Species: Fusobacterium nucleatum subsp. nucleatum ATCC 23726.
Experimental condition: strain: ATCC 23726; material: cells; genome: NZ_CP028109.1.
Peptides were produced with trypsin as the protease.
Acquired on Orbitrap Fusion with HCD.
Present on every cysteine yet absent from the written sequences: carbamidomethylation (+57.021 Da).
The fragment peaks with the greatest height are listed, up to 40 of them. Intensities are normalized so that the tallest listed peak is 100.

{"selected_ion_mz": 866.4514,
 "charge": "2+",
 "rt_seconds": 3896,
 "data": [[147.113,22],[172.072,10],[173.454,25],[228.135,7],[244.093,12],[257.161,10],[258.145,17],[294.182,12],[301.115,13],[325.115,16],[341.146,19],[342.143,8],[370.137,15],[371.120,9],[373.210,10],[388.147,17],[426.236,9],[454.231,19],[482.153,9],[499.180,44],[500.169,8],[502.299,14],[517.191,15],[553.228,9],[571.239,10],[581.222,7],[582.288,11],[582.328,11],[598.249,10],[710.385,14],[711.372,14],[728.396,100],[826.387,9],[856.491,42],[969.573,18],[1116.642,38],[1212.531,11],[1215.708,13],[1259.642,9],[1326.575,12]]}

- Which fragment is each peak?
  [(147.113, "y1 +K"), (502.299, "y4 +NLQ"), (728.396, "y6 +PE"), (856.491, "y7 +K"), (969.573, "y8 +I"), (1116.642, "y9 +F"), (1215.708, "y10 +V"), (388.147, "b4"), (517.191, "b5 +E"), (257.161, "y2-H2O"), (258.145, "y2-NH3"), (710.385, "y6-H2O"), (711.372, "y6-NH3"), (370.137, "b4-H2O"), (371.120, "b4-NH3"), (499.180, "b5-H2O"), (598.249, "b6-H2O"), (172.072, "GN internal"), (228.135, "NL internal"), (244.093, "NE internal"), (301.115, "GNE internal"), (341.146, "PEN internal"), (454.231, "PENL internal"), (582.288, "PENLQ internal")]

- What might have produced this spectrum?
  ESGNEVFIKPENLQK
How sure: secure

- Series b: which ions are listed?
  b4 and b5.

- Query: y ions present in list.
  y1, y4, y6, y7, y8, y9 and y10.